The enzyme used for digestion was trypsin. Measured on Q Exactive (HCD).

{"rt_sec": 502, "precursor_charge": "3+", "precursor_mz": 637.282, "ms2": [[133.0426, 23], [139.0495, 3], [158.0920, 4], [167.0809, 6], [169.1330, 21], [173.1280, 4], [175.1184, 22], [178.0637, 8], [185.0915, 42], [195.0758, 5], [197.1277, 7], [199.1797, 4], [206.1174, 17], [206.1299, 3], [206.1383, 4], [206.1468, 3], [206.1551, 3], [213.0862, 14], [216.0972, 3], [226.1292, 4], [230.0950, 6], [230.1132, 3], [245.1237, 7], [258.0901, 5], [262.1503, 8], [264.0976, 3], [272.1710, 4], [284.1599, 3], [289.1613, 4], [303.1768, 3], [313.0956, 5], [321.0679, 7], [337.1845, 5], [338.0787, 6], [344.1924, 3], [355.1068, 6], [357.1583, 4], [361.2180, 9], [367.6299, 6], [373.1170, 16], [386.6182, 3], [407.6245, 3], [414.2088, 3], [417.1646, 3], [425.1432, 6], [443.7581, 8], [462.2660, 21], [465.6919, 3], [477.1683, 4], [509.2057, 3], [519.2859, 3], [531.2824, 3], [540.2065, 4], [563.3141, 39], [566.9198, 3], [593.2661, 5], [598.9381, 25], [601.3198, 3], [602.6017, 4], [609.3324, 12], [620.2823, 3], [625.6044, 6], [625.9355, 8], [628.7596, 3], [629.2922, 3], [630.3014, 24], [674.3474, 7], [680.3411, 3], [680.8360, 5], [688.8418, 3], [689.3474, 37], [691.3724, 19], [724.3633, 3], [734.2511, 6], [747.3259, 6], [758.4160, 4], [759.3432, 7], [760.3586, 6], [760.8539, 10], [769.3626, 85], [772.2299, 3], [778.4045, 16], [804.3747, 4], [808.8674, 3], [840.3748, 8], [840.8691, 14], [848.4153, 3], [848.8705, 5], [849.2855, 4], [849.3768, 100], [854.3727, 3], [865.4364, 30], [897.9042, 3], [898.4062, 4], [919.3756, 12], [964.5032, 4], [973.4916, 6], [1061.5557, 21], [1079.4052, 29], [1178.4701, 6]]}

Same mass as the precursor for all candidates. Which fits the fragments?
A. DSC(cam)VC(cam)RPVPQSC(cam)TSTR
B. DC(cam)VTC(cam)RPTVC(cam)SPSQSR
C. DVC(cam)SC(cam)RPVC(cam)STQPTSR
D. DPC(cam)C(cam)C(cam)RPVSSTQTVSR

D.

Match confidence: fairly high
Assigned peaks: 133.0426 imm. C(cam) | 158.0920 y1-NH3 | 169.1330 int(PV-CO) | 175.1184 y1 | 185.0915 a2 | 195.0758 b2-H2O | 197.1277 int(PV) | 213.0862 b2 | 230.0950 int(PC(cam)-CO) | 230.1132 int(TQ) | 245.1237 y2-NH3 | 258.0901 int(PC(cam)) | 262.1503 y2 | 284.1599 int(PVS) | 321.0679 int(C(cam)C(cam)) | 337.1845 y6-H2O++ | 344.1924 y3-NH3 | 355.1068 b3-H2O | 361.2180 y3 | 373.1170 b3 | 425.1432 b6++ | 462.2660 y4 | 477.1683 int(C(cam)C(cam)R) | 531.2824 y10++ | 598.9381 y15+++ | 609.3324 y11++ | 674.3474 y6-NH3 | 680.3411 y12-H2O++ | 680.8360 y12-NH3++ | 689.3474 y12++ | 691.3724 y6 | 734.2511 int(PC(cam)C(cam)C(cam)R) | 760.3586 y13-H2O++ | 760.8539 y13-NH3++ | 769.3626 y13++ | 778.4045 y7 | 840.3748 y14-H2O++ | 840.8691 y14-NH3++ | 848.4153 y8-NH3 | 849.2855 b6 | 849.3768 y14++ | 865.4364 y8 | 897.9042 y15++ | 898.4062 y15++ M+1 | 964.5032 y9 | 1061.5557 y10